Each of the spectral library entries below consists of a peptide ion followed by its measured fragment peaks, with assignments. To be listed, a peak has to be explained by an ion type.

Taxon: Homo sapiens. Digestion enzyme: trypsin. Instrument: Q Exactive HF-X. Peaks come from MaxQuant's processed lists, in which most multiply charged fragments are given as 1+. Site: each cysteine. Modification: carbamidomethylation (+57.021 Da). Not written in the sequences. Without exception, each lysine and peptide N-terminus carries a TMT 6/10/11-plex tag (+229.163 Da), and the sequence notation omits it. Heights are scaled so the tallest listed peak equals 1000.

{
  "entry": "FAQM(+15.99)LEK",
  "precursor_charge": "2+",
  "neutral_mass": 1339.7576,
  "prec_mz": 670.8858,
  "moz": [102.055,120.081,230.171,349.244,376.276,377.239,420.282,448.277,505.319,548.341,576.336,618.404,659.373,701.441,772.457,829.501,900.538],
  "height": [19,31,1000,187,189,221,48,161,100,82,151,81,81,119,42,47,91],
  "annotation": ["E immonium","F immonium","whole tag","a1","y1","b1","a2","b2","y2","a3","b3","y3","b4-CH4SO","y4-CH4SO","b5-CH4SO","y5-CH4SO","y6-CH4SO"]
}
Confidence: almost certain, 99%

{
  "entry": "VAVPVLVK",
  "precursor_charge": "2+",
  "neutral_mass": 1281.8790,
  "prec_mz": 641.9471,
  "moz": [169.134,197.129,230.171,301.245,310.214,329.240,372.282,376.277,400.277,409.282,471.351,475.346,499.346,588.430,687.499,695.468,784.552,808.552,883.622,954.659,1282.891],
  "height": [78,168,1000,277,148,440,107,449,944,48,145,195,551,214,46,71,541,45,54,72,307],
  "annotation": ["internal VP-CO","internal VP","whole tag","a1","internal PVL","b1","a2","y1","b2","internal VPVL","a3","y2","b3","y3","y4","b5","y5","b6","y6","y7","parent"]
}
Confidence: almost certain, 99%

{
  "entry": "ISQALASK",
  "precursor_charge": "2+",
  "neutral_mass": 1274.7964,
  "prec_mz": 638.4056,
  "moz": [230.171,287.136,315.260,343.255,376.277,430.287,463.309,530.351,534.346,558.346,601.389,629.381,647.431,714.473,718.468,742.468,813.505,846.526,933.559,1275.809],
  "height": [1000,23,145,150,262,68,102,21,112,95,22,162,65,19,69,89,65,20,131,674],
  "annotation": ["whole tag","internal SQA","a1","b1","y1","b2","y2","a3","y3","b3","a4","b4","y4","a5","y5","b5","b6","y6","y7","parent"]
}
Confidence: almost certain, 99%

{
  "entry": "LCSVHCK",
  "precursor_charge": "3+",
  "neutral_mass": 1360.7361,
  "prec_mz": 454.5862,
  "moz": [110.071,133.043,230.171,298.097,315.260,343.255,376.277,475.291,503.286,536.308,562.323,572.307,590.318,661.392,671.375,673.367,689.387,826.446,1361.747],
  "height": [1000,57,734,25,46,104,298,32,204,400,140,69,335,131,19,206,121,23,26],
  "annotation": ["H immonium","C(cam) immonium","whole tag","internal HC","a1","b1","y1","a2","b2","y2","a3","b3-H2O","b3","a4","b4-H2O","y3","b4","b5","parent"]
}
Confidence: almost certain, 99%